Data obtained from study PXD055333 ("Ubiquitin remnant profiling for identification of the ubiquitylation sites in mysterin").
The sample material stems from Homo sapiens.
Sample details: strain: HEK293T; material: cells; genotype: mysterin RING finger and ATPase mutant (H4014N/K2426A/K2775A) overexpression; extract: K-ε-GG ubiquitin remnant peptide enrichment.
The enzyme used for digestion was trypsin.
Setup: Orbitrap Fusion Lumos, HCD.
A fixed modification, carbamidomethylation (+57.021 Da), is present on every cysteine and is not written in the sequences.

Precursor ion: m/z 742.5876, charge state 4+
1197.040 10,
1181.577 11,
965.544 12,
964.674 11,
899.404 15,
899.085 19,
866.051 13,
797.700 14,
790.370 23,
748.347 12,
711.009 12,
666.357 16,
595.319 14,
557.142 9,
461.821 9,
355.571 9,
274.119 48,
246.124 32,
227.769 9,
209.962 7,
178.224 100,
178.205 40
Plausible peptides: {"SWVGFSGGQHHTVCMDSEGK(+114.04)AYSLGR": "60%"}
Neutral mass: 2966.321 Da
Identified fragments: 274.12 [b2], 246.12 [a2], 666.36 [y6], 595.32 [y5]